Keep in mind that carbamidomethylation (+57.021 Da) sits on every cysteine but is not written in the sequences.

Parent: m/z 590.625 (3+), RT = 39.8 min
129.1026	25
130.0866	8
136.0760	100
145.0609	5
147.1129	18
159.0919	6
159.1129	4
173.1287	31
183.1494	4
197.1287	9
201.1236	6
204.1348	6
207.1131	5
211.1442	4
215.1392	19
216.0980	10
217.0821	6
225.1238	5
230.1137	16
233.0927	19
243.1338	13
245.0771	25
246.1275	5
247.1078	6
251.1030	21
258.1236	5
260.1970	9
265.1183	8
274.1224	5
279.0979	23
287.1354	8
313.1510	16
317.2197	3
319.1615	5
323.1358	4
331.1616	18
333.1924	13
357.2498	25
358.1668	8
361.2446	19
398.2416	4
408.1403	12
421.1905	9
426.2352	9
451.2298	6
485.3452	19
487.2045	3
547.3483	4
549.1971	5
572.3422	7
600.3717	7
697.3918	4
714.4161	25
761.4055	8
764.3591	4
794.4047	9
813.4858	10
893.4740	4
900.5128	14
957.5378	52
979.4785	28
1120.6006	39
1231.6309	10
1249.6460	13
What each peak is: 129.1026 y1-H2O; 130.0866 y1-NH3; 136.0760 immonium Y; 145.0609 internal GS; 147.1129 y1; 183.1494 internal PL-CO; 211.1442 internal PL; 215.1392 internal EL-CO; 217.0821 internal DE-CO; 225.1238 internal EL-H2O; 243.1338 internal EL; 245.0771 internal DE; 251.1030 a2; 260.1970 y2; 279.0979 b2; 357.2498 y3; 398.2416 y7-H2O++; 408.1403 b3; 485.3452 y4; 487.2045 internal DELE; 600.3717 y5; 697.3918 y6-NH3; 714.4161 y6; 813.4858 y7; 900.5128 y8; 957.5378 y9; 1120.6006 y10; 1231.6309 y11-H2O; 1249.6460 y11
Peptide: YDELEYGSVNDKPLK (secure, 99%)
Modified residues: none; Monoisotopic mass: 1768.8519 Da; Explained intensity: 61%; Backbone bonds with an ion: 13 of 14; From protein: ABC transporter ATP-binding protein (FUT82_14270, A0A0B7GV16); Precursor neutral mass: 1768.853 Da; Residues the ladder does not order: Y1-D2

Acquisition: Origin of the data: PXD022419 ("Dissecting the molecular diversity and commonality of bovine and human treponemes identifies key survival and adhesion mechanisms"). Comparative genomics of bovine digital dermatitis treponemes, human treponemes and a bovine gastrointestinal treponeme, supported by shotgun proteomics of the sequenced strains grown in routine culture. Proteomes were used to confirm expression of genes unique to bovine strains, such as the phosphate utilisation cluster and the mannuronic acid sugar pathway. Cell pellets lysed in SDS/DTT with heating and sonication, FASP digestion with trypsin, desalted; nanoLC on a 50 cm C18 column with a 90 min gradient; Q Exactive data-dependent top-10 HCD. Sample conditions: organism: Treponema phagedenis; material: cell pellet. Protease for the digest: trypsin. Instrument of acquisition: Q Exactive.